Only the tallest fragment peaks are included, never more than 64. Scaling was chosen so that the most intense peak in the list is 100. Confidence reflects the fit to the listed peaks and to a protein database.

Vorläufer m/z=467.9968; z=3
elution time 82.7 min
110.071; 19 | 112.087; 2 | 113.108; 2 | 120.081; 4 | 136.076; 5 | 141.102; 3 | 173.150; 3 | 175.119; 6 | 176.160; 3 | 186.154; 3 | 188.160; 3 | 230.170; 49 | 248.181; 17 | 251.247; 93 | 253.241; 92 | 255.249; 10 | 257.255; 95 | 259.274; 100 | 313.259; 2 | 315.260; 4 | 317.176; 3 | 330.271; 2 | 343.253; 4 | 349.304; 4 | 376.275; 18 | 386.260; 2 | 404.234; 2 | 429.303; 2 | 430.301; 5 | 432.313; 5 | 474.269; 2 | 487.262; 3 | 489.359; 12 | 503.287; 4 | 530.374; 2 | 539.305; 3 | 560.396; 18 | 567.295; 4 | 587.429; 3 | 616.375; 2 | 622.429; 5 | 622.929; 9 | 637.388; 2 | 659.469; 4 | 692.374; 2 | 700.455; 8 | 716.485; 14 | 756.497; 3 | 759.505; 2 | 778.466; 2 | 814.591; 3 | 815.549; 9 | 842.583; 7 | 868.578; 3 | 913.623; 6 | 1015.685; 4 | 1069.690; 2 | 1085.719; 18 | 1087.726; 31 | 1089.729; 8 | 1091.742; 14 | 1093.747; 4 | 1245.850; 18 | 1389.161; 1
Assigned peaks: 230.170 [whole tag], 376.275 [y1], 489.359 [y2], 560.396 [y3], 587.429 [b1], 659.469 [y4], 716.485 [y5], 814.591 [a4], 815.549 [y6], 842.583 [b4], 913.623 [b5]
Match: (tmt)-K(tmt)VGVALK(tmt)
P(correct): 90%
Mods: a TMT 6/10/11-plex tag on the N-terminus, a TMT 6/10/11-plex tag on K1 and a TMT 6/10/11-plex tag on K7 | Elemental formula: C57[13C]12H123N12[15N]3O14 | Theoretical neutral mass: 1400.9688 Da | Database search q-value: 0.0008 | Order not shown by the fragments: none

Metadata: This sample is of Mytilus galloprovincialis origin. Sample details: run type: fraction series; material: gills; mixed conditions: control, solvent control (acetone) and TDCPP 10 µg/L at 7 and 28 days; extract: high pH reversed-phase peptide fraction; fraction: fraction 8. Proteolysis: trypsin. Spectra were acquired on LTQ Orbitrap Elite.